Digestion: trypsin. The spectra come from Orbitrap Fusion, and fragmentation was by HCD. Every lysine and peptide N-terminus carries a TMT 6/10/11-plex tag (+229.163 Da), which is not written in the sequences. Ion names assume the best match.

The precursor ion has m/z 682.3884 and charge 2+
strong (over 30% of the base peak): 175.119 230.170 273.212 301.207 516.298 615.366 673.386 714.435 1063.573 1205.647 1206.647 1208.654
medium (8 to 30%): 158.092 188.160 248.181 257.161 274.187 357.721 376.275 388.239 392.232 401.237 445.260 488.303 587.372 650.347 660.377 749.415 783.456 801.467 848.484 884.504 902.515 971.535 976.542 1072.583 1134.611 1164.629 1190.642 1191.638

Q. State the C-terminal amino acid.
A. Arginine, symbol R.

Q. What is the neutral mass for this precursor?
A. 1362.762 Da [(m/z − 1.00728) × 2].

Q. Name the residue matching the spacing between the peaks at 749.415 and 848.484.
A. A residue mass of 99.068, that of valine (V), matches the observed gap of 99.069.

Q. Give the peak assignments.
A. 158.09 -> y1-NH3; 175.12 -> y1; 230.17 -> whole tag; 257.16 -> y2-NH3; 273.21 -> a1; 274.19 -> y2; 301.21 -> b1; 388.24 -> b2; 445.26 -> b3; 488.30 -> a4; 516.30 -> b4; 587.37 -> a5; 615.37 -> b5; 650.35 -> y6; 673.39 -> precursor-H2O++; 714.44 -> b6; 749.42 -> y7; 783.46 -> b7-H2O; 801.47 -> b7; 848.48 -> y8; 884.50 -> b8-H2O; 902.52 -> b8; 971.54 -> b9-H2O; 976.54 -> y10; 1063.57 -> y11; 1072.58 -> b10-H2O

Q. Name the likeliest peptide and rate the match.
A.
#1 ASGAVVSTSTVR (confidence 0.99)

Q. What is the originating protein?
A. Ankyrin 2, isoform U (Ank2, M9MRX4), residues 11411 to 11422.

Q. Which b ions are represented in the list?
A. b1, b2, b3, b4, b5, b6, b7 and b8.